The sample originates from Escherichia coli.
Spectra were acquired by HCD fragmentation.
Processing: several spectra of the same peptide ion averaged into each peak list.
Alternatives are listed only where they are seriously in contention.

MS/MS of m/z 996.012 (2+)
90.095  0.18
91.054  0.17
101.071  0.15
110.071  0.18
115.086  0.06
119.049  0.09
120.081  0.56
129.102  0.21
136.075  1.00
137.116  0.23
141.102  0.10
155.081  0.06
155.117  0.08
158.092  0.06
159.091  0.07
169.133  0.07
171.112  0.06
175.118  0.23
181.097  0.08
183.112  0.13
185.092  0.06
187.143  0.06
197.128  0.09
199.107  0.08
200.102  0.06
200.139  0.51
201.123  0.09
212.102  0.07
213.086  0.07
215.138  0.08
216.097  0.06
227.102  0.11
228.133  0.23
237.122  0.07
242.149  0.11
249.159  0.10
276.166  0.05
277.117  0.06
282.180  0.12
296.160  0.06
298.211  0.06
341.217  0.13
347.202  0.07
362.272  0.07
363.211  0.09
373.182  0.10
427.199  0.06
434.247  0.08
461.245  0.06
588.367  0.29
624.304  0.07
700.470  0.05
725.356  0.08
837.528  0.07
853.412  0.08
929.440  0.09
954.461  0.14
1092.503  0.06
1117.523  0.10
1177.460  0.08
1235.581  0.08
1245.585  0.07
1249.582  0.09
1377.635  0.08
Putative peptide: GALYIGWSAGANLAC[Carbamidomethyl]PTIR
Confidence: 60%
Other candidates: ETYAEAEQRLGEVRALR - 10%
More than one peptide fits the precursor and some of the fragments.
Marked peaks, assuming the first: 101.071: a2 | 136.075: imm Y | 158.092: y1-NH3 | 159.091: imm W | 175.118: y1 | 200.102: internal AGA | 216.097: internal SAG | 242.149: b3